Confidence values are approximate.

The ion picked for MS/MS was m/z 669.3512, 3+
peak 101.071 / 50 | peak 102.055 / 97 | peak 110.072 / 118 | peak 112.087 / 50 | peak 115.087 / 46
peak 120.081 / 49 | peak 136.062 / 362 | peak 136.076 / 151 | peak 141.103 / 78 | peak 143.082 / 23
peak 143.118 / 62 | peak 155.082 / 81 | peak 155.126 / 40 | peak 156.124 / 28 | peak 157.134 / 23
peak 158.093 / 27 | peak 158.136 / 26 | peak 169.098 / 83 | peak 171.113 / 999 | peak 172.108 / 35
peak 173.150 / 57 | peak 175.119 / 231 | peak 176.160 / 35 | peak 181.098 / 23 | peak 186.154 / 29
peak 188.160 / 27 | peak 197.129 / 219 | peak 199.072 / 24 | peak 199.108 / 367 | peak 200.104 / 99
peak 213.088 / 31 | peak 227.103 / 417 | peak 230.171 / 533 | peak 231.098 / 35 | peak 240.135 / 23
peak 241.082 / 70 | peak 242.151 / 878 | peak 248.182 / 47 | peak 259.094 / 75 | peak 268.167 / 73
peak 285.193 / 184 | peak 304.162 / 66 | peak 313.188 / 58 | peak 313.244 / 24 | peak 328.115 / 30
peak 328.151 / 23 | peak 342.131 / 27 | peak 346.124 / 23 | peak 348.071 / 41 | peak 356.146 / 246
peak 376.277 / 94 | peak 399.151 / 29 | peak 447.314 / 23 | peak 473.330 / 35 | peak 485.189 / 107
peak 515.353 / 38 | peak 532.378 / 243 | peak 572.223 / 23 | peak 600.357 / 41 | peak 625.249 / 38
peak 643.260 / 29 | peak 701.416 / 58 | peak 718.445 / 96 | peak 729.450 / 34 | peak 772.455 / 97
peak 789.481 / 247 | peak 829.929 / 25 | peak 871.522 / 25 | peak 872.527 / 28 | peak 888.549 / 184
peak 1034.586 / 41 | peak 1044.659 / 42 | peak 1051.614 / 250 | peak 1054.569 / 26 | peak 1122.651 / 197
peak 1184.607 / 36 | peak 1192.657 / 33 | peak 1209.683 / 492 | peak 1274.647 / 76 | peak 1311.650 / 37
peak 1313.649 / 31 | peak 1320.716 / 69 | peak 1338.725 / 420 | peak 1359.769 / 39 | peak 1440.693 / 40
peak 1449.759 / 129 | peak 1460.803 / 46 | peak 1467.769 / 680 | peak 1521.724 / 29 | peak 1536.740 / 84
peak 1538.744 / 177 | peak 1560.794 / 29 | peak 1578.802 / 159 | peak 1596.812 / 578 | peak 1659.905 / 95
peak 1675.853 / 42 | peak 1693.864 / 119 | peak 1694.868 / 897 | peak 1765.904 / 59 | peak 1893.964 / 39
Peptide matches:
1) LGAAPEEESAYVAGEK(tmt)R [very strong]
Molecular formula: C84[13C]4H141N22[15N]O30
Calculated monoisotopic mass: 2005.0319 Da
Precursor error: -0.1 ppm
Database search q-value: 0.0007
Protein match: NSFL1 cofactor p47 (NSFL1C, Q9UNZ2)
Location: 157-173
Measured neutral mass: 2005.032 Da
Order not shown by the fragments: L1-G2, G14-E15
Peak assignments: 175.119 -> y1, 532.378 -> y2, 718.445 -> y4, 789.481 -> y5, 888.549 -> y6, 1051.614 -> y7, 1122.651 -> y8, 1209.683 -> y9, 1338.725 -> y10, 1467.769 -> y11, 1596.812 -> y12, 1693.864 -> y13, 171.113 -> b2, 242.151 -> b3, 313.188 -> b4, 158.093 -> y1-NH3, 515.353 -> y2-NH3, 701.416 -> y4-NH3, 772.455 -> y5-NH3, 871.522 -> y6-NH3, 1034.586 -> y7-NH3, 1192.657 -> y9-NH3, 1320.716 -> y10-H2O, 1449.759 -> y11-H2O, 1578.802 -> y12-H2O, 1675.853 -> y13-H2O, 143.118 -> a2, 285.193 -> a4, 115.087 -> internal AA-CO, 141.103 -> internal AP-CO, 143.082 -> internal AA, 169.098 -> internal AP, 199.108 -> internal PE-CO, 200.104 -> internal GAA, 227.103 -> internal PE, 231.098 -> internal EE-CO, 240.135 -> internal AAP, 241.082 -> internal EE-H2O, 259.094 -> internal EE, 328.115 -> internal EES-H2O, 346.124 -> internal EES, 356.146 -> internal PEE, 485.189 -> internal PEEE, 572.223 -> internal PEEES, 643.260 -> internal PEEESA, 102.055 -> imm(E), 112.087 -> imm(R-NH3), 136.076 -> imm(Y), 230.171 -> intact tag

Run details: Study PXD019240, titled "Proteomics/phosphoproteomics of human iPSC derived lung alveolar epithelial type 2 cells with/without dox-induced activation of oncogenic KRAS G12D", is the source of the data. Sample organism: Homo sapiens. Conditions of this sample: strain: iPSC line with NKX2-1 GFP and SFTPC tdTomato reporters; material: iPSC-derived alveolar epithelial type 2 cells; genotype: doxycycline-inducible KRAS G12D in AAVS1; extract: whole proteome; tmt mix: doxycycline vs vehicle. The protein sample was treated with trypsin for digestion. The instrument in this experiment was Q Exactive HF-X. Fragment peaks have been charge-reduced to 1+ wherever their charge could be determined.